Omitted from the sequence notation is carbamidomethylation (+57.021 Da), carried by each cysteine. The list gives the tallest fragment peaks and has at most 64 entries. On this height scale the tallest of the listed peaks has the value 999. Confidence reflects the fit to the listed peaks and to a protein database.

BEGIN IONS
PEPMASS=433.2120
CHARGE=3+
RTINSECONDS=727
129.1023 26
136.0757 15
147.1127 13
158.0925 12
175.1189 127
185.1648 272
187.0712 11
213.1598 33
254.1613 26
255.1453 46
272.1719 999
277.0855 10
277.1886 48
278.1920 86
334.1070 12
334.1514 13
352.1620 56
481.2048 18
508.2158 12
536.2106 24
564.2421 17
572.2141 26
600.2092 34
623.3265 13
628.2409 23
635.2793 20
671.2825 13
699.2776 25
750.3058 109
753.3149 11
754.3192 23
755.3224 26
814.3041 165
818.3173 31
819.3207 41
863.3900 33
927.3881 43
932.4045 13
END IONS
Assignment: VIGEM[Oxidation]EHVDPR
How sure: 0.90
Other possibilities: none close
Chemical formula: C54H88N16O19S
Calculated monoisotopic mass: 1296.6132 Da
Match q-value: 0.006
Neutral mass: 1296.614 Da
Matched peaks: 158.0925 y1-NH3+ | 175.1189 y1+ | 185.1648 a2+ | 187.0712 internal GE | 213.1598 b2+ | 254.1613 y2-H2O+ | 255.1453 y2-NH3+ | 272.1719 y2+ | 277.0855 internal EM[Oxidation] | 334.1070 internal GEM[Oxidation] | 352.1620 internal HVD | 481.2048 internal EHVD | 623.3265 y5+

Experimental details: Proteins were digested with trypsin. Run on Orbitrap Fusion, fragmented with HCD.